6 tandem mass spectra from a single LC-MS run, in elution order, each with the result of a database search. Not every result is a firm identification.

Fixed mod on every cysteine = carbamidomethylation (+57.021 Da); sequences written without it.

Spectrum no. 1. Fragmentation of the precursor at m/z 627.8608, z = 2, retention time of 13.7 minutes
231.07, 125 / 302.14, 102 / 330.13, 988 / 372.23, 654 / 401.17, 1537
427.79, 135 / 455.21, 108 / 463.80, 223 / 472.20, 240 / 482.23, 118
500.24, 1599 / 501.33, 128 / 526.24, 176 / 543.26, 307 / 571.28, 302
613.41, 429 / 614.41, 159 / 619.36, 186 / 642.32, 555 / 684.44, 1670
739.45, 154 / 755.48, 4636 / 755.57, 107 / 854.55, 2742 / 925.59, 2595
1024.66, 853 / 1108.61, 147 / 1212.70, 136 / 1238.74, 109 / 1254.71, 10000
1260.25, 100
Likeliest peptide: no reliable match

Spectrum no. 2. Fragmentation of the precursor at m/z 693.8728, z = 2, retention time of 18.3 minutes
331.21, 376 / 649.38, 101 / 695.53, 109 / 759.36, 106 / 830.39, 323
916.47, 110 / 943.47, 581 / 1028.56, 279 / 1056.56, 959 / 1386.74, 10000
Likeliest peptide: RVCDEVAIIPSK, 0.75
What each peak is:
830.39 → b7
943.47 → b8
1056.56 → b9
1386.74 → p

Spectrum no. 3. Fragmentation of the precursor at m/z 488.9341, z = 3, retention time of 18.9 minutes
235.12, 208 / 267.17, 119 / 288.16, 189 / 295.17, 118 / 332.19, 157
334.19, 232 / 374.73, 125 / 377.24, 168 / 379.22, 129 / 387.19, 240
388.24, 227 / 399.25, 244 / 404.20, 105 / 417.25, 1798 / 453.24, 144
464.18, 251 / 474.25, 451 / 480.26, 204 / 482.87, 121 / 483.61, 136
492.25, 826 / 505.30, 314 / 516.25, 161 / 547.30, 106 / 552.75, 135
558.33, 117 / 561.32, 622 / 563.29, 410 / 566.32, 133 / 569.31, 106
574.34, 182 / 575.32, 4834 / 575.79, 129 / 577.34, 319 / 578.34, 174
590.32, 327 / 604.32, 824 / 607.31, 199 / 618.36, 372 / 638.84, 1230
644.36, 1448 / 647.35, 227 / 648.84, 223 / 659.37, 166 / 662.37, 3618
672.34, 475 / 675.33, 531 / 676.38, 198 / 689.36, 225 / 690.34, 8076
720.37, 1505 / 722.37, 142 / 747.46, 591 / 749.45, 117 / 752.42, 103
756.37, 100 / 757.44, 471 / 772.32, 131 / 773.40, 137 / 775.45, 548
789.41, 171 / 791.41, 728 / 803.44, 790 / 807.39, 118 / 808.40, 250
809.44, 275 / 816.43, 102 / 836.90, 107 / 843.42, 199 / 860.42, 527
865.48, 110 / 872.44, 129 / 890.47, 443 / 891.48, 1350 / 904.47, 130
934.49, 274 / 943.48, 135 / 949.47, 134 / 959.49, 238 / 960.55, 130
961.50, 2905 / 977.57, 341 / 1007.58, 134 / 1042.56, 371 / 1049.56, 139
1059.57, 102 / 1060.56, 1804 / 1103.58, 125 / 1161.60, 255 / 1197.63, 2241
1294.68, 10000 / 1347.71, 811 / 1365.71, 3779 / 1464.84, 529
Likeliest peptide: unassigned

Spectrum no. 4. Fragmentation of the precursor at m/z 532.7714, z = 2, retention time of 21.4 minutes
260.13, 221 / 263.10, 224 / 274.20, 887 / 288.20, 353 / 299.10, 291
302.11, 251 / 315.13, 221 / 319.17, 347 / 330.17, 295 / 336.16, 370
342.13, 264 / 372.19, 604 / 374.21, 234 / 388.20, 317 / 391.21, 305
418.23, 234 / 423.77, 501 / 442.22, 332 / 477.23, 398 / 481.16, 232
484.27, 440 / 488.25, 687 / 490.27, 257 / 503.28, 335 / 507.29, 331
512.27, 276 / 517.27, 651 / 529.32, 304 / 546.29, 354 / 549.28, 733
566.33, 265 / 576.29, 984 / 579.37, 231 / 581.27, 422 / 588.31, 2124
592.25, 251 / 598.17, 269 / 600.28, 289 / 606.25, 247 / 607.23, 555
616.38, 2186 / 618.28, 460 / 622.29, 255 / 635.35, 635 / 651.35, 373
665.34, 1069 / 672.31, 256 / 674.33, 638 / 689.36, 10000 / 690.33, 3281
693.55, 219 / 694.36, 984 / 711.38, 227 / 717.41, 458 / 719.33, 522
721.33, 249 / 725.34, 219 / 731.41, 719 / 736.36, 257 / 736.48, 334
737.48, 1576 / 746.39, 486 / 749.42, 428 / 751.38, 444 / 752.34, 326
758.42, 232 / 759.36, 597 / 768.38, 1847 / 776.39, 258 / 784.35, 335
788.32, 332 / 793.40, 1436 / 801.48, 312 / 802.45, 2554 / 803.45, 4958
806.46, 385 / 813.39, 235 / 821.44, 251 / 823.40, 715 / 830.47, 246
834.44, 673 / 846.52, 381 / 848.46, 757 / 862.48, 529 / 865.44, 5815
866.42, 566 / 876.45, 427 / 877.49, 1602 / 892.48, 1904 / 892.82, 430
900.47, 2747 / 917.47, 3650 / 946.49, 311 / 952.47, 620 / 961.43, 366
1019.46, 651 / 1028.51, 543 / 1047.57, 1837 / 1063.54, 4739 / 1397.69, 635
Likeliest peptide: FDITAQDVR, 0.70
What each peak is:
263.10 → b2
315.13 → internal AQD
330.17 → internal DIT
372.19 → y3-17
477.23 → b4
517.27 → y4
588.31 → y5
689.36 → y6
802.45 → y7
917.47 → y8

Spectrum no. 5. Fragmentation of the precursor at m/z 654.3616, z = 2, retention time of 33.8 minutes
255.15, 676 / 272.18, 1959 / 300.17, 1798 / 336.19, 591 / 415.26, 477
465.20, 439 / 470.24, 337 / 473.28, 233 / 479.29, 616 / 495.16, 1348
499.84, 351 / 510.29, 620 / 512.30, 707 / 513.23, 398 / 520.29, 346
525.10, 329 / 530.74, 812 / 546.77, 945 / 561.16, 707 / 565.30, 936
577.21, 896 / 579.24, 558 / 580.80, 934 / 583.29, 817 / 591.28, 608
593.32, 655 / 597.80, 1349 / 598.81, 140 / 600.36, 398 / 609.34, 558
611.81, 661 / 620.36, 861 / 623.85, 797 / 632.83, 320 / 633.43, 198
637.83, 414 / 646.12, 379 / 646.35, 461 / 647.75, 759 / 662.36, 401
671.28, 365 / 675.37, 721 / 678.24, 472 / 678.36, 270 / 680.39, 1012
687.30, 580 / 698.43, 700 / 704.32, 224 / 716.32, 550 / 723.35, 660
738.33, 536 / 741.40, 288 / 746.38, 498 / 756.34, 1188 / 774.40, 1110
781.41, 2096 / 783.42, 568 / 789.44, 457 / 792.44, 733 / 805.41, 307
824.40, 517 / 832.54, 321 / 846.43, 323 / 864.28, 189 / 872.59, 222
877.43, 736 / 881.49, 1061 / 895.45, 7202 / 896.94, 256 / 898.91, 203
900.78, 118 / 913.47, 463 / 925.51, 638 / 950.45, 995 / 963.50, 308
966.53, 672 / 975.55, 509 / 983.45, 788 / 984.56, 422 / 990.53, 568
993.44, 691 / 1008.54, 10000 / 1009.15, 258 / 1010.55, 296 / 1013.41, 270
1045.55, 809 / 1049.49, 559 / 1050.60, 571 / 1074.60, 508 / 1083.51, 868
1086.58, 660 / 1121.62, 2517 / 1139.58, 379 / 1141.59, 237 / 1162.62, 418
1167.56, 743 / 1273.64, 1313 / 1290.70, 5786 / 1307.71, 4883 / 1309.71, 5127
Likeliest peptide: no confident match

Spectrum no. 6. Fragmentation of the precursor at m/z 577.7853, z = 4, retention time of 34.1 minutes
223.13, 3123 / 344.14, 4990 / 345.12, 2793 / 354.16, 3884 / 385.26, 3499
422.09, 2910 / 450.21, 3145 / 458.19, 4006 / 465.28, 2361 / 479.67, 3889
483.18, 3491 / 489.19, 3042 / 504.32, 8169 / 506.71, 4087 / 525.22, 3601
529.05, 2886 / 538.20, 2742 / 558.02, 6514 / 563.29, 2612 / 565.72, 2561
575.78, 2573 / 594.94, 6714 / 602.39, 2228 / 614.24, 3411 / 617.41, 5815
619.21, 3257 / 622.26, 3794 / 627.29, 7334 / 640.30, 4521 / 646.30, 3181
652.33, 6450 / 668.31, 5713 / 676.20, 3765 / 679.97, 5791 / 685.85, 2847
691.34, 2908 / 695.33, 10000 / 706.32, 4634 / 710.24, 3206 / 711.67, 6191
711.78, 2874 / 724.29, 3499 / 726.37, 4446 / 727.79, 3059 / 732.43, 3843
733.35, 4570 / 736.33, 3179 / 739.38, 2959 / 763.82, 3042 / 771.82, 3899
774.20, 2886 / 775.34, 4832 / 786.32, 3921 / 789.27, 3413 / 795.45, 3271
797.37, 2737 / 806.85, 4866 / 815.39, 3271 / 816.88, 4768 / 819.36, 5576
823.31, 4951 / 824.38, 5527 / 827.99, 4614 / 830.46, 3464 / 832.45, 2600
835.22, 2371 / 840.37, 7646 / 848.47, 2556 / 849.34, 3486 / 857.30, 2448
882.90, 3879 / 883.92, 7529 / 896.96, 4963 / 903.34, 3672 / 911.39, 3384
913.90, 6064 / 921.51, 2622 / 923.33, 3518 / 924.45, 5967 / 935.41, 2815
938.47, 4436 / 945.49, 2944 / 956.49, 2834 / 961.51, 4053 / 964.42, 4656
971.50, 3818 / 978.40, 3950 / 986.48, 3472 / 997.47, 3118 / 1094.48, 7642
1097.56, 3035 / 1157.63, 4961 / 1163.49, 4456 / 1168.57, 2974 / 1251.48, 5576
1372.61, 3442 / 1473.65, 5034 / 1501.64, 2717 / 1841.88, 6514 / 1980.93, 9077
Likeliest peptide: not identified

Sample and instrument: The sample was taken from Phytophthora nicotianae. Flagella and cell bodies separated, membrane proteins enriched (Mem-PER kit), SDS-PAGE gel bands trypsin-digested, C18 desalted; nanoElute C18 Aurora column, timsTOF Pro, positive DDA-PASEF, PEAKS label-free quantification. Sample conditions: material: zoospore flagella membrane fraction; time: zoospore stage; medium: V8 liquid medium, then 2% water agar for 7 days, zoospores released in water; extract: membrane-enriched (Mem-PER), SDS-PAGE gel band in-gel tryptic digest. Proteolysis was carried out with trypsin. MS used: timsTOF Pro.